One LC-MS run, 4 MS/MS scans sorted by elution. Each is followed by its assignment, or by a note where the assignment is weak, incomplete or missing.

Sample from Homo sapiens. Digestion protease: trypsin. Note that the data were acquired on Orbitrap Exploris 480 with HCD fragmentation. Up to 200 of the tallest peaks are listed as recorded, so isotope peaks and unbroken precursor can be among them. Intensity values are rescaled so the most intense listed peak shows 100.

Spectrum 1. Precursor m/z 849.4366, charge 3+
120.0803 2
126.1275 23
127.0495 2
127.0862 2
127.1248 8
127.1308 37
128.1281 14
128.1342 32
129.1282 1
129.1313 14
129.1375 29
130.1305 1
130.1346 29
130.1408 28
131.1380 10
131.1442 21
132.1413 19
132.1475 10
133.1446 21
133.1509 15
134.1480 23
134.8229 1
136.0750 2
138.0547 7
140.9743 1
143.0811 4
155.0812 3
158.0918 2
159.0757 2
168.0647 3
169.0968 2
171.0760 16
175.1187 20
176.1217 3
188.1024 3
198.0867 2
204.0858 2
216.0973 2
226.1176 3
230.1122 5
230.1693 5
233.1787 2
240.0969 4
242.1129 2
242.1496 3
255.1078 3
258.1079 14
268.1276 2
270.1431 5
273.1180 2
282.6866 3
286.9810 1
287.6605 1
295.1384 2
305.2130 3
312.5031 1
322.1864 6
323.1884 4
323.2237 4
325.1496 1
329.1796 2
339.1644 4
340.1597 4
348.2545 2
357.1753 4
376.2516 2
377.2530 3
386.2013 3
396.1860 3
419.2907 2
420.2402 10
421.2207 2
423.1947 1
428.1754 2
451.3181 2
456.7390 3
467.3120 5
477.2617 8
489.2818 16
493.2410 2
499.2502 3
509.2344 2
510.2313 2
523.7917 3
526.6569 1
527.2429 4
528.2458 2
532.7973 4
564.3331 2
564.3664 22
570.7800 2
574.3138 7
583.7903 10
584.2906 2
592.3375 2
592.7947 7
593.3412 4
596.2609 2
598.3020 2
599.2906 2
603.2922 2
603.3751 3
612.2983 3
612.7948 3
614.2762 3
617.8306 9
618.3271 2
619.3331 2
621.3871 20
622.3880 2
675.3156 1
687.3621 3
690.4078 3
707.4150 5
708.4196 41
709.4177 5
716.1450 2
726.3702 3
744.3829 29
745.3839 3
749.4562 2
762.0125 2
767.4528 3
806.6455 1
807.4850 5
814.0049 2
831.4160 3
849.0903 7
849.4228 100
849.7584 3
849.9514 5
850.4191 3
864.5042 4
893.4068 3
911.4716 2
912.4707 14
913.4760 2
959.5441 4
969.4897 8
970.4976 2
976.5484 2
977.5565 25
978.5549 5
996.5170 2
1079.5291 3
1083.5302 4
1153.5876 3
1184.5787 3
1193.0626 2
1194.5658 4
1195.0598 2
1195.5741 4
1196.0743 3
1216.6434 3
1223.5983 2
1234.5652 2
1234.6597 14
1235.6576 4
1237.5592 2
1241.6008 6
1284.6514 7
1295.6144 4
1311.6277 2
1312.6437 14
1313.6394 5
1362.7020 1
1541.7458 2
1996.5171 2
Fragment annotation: 126.1275 reporter, 127.0862 int. GP-CO, 127.1248 reporter, 127.1308 reporter, 128.1281 reporter, 128.1342 reporter, 129.1282 reporter, 129.1313 reporter, 129.1375 reporter, 130.1305 reporter, 130.1346 reporter, 130.1408 reporter, 131.1380 reporter, 131.1442 reporter, 132.1413 reporter, 132.1475 reporter, 133.1446 reporter, 133.1509 reporter, 134.1480 reporter, 143.0811 int. P[Oxidation]G-CO, 155.0812 int. GP, 159.0757 int. TG, 169.0968 int. PA, 171.0760 int. P[Oxidation]G, 188.1024 int. NT-CO, 198.0867 int. NT-H2O, 216.0973 int. NT, 226.1176 int. GPA, 230.1122 int. TGA, 240.0969 int. P[Oxidation]GS-H2O, 242.1129 int. GAP[Oxidation], 255.1078 int. GNT-H2O, 258.1079 int. P[Oxidation]GS, 268.1276 int. GPP[Oxidation], 270.1431 int. P[Oxidation]GV, 273.1180 int. GNT, 282.6866 y2++, 305.2130 cleaved tag, 325.1496 int. GPP[Oxidation]G, 339.1644 int. P[Oxidation]GPA, 340.1597 int. PAGN, 357.1753 int. SP[Oxidation]GV, 396.1860 int. P[Oxidation]GPAG, 420.2402 b1, 428.1754 int. P[Oxidation]GSP[Oxidation]G, 451.3181 y1, 477.2617 b2, 489.2818 y7++, 493.2410 int. PP[Oxidation]GPAG, 510.2313 int. P[Oxidation]GPAGN, 523.7917 y8-H2O++, 527.2429 int. P[Oxidation]GSP[Oxidation]GV, 528.2458 int. P[Oxidation]GSP[Oxidation]GV isotope, 532.7973 y8++, 564.3664 y2, 574.3138 b3, 603.3751 y3-H2O, 617.8306 y10++, 618.3271 y10++ isotope, 621.3871 y3, 622.3880 y3 isotope, 687.3621 b4, 690.4078 y4-H2O, 708.4196 y4, 709.4177 y4 isotope, 726.3702 b5-H2O, 744.3829 b5, 745.3839 b5 isotope, 807.4850 y5, 864.5042 y6, 912.4707 b7, 913.4760 b7 isotope, 959.5441 y7-H2O, 969.4897 b8, 970.4976 b8 isotope, 977.5565 y7, 978.5549 y7 isotope, 1083.5302 b9, 1184.5787 b10, 1216.6434 y10-H2O, 1223.5983 b11-H2O, 1234.6597 y10, 1235.6576 y10 isotope, 1241.6008 b11, 1284.6514 a12, 1295.6144 b12-NH3, 1312.6437 b12, 1313.6394 b12 isotope, 1362.7020 y12
Leading candidate: [TMTpro]-DGPP[Oxidation]GPAGNTGAP[Oxidation]GSP[Oxidation]GVSGP[Oxidation]K[TMTpro] [75%]

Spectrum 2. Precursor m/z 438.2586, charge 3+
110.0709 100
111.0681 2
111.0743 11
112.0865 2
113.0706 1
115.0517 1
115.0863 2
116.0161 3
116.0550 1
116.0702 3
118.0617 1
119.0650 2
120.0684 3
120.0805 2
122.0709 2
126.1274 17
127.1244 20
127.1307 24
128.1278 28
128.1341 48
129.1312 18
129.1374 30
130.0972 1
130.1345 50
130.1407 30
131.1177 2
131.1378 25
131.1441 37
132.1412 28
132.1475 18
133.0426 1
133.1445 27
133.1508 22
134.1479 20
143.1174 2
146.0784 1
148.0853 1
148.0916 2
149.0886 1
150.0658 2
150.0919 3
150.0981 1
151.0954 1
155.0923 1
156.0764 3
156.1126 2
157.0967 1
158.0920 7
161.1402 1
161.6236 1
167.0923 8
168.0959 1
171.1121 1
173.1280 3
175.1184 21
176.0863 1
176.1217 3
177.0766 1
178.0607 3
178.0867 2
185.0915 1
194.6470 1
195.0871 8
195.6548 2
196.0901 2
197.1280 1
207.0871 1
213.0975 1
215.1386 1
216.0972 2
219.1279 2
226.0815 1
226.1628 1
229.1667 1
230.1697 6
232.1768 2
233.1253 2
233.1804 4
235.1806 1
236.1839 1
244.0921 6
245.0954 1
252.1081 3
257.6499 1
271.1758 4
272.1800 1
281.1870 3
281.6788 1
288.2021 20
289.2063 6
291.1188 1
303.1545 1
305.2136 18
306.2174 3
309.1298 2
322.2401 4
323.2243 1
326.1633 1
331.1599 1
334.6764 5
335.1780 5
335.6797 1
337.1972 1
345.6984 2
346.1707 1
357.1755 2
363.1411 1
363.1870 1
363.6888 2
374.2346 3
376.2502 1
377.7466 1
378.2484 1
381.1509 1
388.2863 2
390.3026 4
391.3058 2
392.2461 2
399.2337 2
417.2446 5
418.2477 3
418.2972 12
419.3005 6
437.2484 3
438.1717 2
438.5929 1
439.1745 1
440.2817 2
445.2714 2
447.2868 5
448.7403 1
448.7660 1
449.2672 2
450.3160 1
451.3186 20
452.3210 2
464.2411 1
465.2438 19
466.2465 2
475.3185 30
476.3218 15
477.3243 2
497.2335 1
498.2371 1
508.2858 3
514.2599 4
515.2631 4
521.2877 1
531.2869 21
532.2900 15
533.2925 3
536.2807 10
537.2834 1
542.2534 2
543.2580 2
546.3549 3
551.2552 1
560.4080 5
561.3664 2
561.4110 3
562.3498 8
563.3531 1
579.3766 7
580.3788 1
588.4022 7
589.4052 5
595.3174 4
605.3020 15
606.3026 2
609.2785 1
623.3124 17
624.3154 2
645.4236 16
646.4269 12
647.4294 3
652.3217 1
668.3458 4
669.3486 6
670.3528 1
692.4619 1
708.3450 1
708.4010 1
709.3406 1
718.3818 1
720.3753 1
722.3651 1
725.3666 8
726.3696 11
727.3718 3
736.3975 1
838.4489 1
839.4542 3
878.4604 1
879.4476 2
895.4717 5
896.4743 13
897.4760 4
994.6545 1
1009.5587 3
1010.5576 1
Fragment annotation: 110.0709 H immonium, 111.0743 H immonium isotope, 112.0865 R-NH3 immonium, 126.1274 reporter, 127.1244 reporter, 127.1307 reporter, 128.1278 reporter, 128.1341 reporter, 129.1312 reporter, 129.1374 reporter, 130.1345 reporter, 130.1407 reporter, 131.1378 reporter, 131.1441 reporter, 132.1412 reporter, 132.1475 reporter, 133.1445 reporter, 133.1508 reporter, 134.1479 reporter, 143.1174 int. GL-CO, 158.0920 y1-NH3, 167.0923 int. GH-CO, 168.0959 int. GH-CO isotope, 171.1121 int. GL, 175.1184 y1, 176.1217 y1 isotope, 195.0871 int. GH, 196.0901 int. GH isotope, 216.0972 int. NQ[Deamidated]-CO, 244.0921 int. NQ[Deamidated], 245.0954 int. NQ[Deamidated] isotope, 252.1081 int. HN, 271.1758 y2-NH3, 272.1800 y2-NH3 isotope, 288.2021 y2, 289.2063 y2 isotope, 305.2136 cleaved tag, 306.2174 cleaved tag isotope, 309.1298 int. GHN, 326.1633 y5-NH3++, 334.6764 y5++, 357.1755 int. NQ[Deamidated]I, 363.1870 y6++, 381.1509 int. HNQ[Deamidated], 390.3026 a1, 391.3058 a1 isotope, 399.2337 y3-H2O, 417.2446 y3, 418.2972 b1, 419.3005 b1 isotope, 438.1717 int. GHNQ[Deamidated], 439.1745 int. GHNQ[Deamidated] isotope, 448.7660 b6++, 475.3185 b2, 476.3218 b2 isotope, 477.3243 b2 2nd isotope, 514.2599 y4-NH3, 531.2869 y4, 532.2900 y4 isotope, 533.2925 y4 2nd isotope, 560.4080 a3, 561.4110 a3 isotope, 588.4022 b3, 589.4052 b3 isotope, 645.4236 b4, 646.4269 b4 isotope, 647.4294 b4 2nd isotope, 668.3458 y5, 708.3450 y6-NH3, 725.3666 y6, 838.4489 y7, 895.4717 y8
Leading candidate: [TMTpro]-LGLGHNQ[Deamidated]IR [95%]
Molecular formula: C51[13C]7H98N16[15N]2O16; Cleavages seen: 8 of 8; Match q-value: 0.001

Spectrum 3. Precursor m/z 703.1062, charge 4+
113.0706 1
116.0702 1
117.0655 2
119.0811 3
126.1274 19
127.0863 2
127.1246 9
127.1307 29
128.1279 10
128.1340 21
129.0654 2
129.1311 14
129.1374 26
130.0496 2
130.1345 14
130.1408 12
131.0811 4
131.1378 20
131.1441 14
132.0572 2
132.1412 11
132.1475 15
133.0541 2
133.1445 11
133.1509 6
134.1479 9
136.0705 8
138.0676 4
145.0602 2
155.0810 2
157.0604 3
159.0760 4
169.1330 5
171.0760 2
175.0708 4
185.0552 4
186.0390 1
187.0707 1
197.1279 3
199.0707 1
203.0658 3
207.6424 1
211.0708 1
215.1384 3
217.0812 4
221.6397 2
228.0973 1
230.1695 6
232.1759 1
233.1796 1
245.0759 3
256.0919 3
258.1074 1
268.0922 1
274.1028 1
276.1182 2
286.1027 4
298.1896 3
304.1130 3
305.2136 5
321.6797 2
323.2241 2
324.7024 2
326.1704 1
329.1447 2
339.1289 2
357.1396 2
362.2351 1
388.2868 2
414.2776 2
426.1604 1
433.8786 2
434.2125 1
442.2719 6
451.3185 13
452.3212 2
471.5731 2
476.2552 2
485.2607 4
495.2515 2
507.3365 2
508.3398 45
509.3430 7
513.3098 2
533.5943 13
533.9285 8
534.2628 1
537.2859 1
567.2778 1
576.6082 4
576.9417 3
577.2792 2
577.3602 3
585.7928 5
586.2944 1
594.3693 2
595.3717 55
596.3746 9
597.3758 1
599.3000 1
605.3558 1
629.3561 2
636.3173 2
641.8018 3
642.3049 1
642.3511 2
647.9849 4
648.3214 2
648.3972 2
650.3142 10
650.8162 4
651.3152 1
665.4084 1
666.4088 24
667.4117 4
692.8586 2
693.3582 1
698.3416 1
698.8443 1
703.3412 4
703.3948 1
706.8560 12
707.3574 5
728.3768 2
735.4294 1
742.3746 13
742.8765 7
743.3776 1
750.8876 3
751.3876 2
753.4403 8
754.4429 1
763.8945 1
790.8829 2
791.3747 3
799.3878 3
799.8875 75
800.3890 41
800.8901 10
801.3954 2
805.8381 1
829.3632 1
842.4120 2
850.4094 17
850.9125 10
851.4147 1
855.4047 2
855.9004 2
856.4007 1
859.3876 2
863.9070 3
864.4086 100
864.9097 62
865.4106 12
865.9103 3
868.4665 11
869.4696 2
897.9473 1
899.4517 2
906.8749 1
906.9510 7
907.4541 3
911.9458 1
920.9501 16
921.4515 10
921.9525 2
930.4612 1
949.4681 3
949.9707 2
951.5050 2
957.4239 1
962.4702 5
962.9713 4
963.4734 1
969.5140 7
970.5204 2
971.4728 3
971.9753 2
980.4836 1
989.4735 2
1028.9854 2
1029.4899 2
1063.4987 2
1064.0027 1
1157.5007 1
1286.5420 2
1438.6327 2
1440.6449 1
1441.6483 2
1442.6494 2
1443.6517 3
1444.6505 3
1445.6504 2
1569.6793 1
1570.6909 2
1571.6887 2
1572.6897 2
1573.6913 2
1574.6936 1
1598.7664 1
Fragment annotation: 117.0655 int. SG-CO, 126.1274 reporter, 127.1246 reporter, 127.1307 reporter, 128.1279 reporter, 128.1340 reporter, 129.1311 reporter, 129.1374 reporter, 130.1345 reporter, 130.1408 reporter, 131.0811 int. SA-CO, 131.1378 reporter, 131.1441 reporter, 132.1412 reporter, 132.1475 reporter, 133.1445 reporter, 133.1509 reporter, 134.1479 reporter, 145.0602 int. SG, 159.0760 int. SA, 175.0708 int. N[Deamidated]S-CO, 185.0552 int. N[Deamidated]S-H2O, 187.0707 int. AD, 197.1279 int. IT-H2O, 199.0707 int. TN[Deamidated]-H2O, 203.0658 int. N[Deamidated]S, 215.1384 int. IT, 217.0812 int. TN[Deamidated], 221.6397 b1++, 245.0759 int. DE, 256.0919 int. N[Deamidated]SA-H2O, 258.1074 int. EQ, 274.1028 int. N[Deamidated]SA, 286.1027 int. TN[Deamidated]S-H2O, 298.1896 y3++, 304.1130 int. TN[Deamidated]S, 305.2136 cleaved tag, 321.6797 b3++, 324.7024 y4-H2O++, 329.1447 int. AEQ, 414.2776 a1, 433.8786 b8+++, 434.2125 b8+++ isotope, 442.2719 b1, 451.3185 y1, 452.3212 y1 isotope, 471.5731 b9+++, 476.2552 y7-H2O++, 485.2607 y7++, 495.2515 b10+++, 508.3398 y2, 509.3430 y2 isotope, 513.3098 b2, 533.5943 b11+++, 533.9285 b11+++ isotope, 534.2628 b11+++ 2nd isotope, 576.6082 b12+++, 576.9417 b12+++ isotope, 577.2792 b12+++ 2nd isotope, 577.3602 y3-H2O, 585.7928 b7++, 586.2944 b7++ isotope, 595.3717 y3, 596.3746 y3 isotope, 597.3758 y3 2nd isotope, 641.8018 b8-NH3++, 642.3049 b8-NH3++ isotope, 642.3511 b3, 647.9849 b14+++, 648.3214 b14+++ isotope, 648.3972 y4-H2O, 650.3142 b8++, 650.8162 b8++ isotope, 651.3152 b8++ 2nd isotope, 666.4088 y4, 667.4117 y4 isotope, 698.3416 b9-NH3++, 698.8443 b9-NH3++ isotope, 706.8560 b9++, 707.3574 b9++ isotope, 735.4294 y5-H2O, 742.3746 b10++, 742.8765 b10++ isotope, 743.3776 b10++ 2nd isotope, 753.4403 y5, 754.4429 y5 isotope, 790.8829 b11-H2O++, 791.3747 b11-NH3++, 799.8875 b11++, 800.3890 b11++ isotope, 800.8901 b11++ 2nd isotope, 801.3954 b11++ 3rd isotope, 855.4047 b12-H2O++, 855.9004 b12-H2O++ isotope, 856.4007 b12-H2O++ 2nd isotope, 864.4086 b12++, 864.9097 b12++ isotope, 865.4106 b12++ 2nd isotope, 865.9103 b12++ 3rd isotope, 868.4665 y6, 869.4696 y6 isotope, 899.4517 b5, 911.9458 b13-H2O++, 920.9501 b13++, 921.4515 b13++ isotope, 921.9525 b13++ 2nd isotope, 951.5050 y7-H2O, 962.4702 b14-H2O++, 962.9713 b14-H2O++ isotope, 963.4734 b14-H2O++ 2nd isotope, 969.5140 y7, 970.5204 y7 isotope, 971.4728 b14++, 971.9753 b14++ isotope, 1028.9854 b15++, 1029.4899 b15++ isotope, 1063.4987 b16-H2O++, 1064.0027 b16-H2O++ isotope, 1598.7664 b11
Leading candidate: [TMTpro]-HAEQERDELADEITN[Deamidated]SASGK[TMTpro] [99%]
Molecular formula: C104[13C]14H191N29[15N]4O45; Cleavages seen: 17 of 19; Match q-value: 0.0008

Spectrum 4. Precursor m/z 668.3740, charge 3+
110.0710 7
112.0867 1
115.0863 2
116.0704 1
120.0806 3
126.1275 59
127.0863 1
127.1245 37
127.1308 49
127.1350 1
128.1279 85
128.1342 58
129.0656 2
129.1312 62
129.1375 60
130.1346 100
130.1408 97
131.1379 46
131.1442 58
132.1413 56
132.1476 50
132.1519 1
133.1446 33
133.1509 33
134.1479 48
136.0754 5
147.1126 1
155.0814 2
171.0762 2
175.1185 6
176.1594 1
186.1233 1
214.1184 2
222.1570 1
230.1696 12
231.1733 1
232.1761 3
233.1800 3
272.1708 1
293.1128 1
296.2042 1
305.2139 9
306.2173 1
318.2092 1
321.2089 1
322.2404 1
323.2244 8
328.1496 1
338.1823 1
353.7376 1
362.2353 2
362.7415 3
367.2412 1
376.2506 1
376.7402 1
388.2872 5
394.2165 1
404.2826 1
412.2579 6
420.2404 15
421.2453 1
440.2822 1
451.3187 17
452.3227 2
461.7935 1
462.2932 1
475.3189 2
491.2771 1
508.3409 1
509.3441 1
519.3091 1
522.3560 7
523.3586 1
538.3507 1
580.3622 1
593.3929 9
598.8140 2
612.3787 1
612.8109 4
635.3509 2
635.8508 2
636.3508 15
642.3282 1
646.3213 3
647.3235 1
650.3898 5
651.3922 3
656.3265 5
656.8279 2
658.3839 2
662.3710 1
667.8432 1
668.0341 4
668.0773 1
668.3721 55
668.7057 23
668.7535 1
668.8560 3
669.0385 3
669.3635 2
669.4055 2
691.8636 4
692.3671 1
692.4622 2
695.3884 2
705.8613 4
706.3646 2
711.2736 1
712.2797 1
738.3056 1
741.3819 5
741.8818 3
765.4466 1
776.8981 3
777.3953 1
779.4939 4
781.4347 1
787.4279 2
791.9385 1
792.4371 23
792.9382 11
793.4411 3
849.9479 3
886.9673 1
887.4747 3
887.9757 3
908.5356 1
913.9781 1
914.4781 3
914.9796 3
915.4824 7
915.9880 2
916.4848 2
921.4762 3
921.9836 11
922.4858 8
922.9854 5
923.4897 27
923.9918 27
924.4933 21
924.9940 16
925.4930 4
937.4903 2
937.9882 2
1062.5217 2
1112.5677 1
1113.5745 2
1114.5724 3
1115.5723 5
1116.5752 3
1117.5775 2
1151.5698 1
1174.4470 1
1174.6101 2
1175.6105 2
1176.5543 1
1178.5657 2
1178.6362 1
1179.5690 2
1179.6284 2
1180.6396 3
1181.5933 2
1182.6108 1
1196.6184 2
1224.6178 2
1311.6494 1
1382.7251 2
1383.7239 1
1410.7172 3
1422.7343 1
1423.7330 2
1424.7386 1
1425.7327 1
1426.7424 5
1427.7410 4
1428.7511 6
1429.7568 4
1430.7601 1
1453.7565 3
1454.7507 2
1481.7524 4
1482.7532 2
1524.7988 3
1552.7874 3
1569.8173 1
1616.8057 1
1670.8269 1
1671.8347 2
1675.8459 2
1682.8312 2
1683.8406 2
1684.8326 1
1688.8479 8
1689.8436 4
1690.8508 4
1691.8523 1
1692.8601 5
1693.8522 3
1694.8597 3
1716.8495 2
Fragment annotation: 112.0867 R-NH3 immonium, 126.1275 reporter, 127.1245 reporter, 127.1308 reporter, 127.1350 reporter, 128.1279 reporter, 128.1342 reporter, 129.1312 reporter, 129.1375 reporter, 130.1346 reporter, 130.1408 reporter, 131.1379 reporter, 131.1442 reporter, 132.1413 reporter, 132.1476 reporter, 132.1519 reporter, 133.1446 reporter, 133.1509 reporter, 134.1479 reporter, 136.0754 Y immonium, 305.2139 cleaved tag, 306.2173 cleaved tag isotope, 394.2165 b4-NH3++, 420.2404 b1, 421.2453 b1 isotope, 451.3187 y1, 452.3227 y1 isotope, 519.3091 b2, 522.3560 y2, 523.3586 y2 isotope, 593.3929 y3, 612.8109 b7++, 656.3265 b8++, 656.8279 b8++ isotope, 658.3839 b3-NH3, 662.3710 prec-H2O+++, 668.3721 prec+++, 668.7057 prec+++ isotope, 669.0385 prec+++ 2nd isotope, 692.4622 y4, 705.8613 b9++, 706.3646 b9++ isotope, 741.3819 b10++, 741.8818 b10++ isotope, 776.8981 b11++, 777.3953 b11++ isotope, 779.4939 y5, 787.4279 b4-NH3, 792.4371 y11++, 792.9382 y11++ isotope, 793.4411 y11++ 2nd isotope, 908.5356 y6, 915.4824 b5-NH3, 916.4848 b5-NH3 isotope, 1196.6184 a7, 1224.6178 b7, 1311.6494 b8, 1382.7251 a9, 1383.7239 a9 isotope, 1410.7172 b9, 1453.7565 a10, 1454.7507 a10 isotope, 1481.7524 b10, 1482.7532 b10 isotope, 1524.7988 a11, 1552.7874 b11
Leading candidate: [TMTpro]-DVRQ[Deamidated]QYESVAAK[TMTpro] [85%]; [TMTpro]-DVRQQ[Deamidated]YESVAAK[TMTpro] [10%]
The site of the modification is ambiguous.
Molecular formula: C75[13C]14H145N19[15N]4O28; Cleavages seen: 8 of 11; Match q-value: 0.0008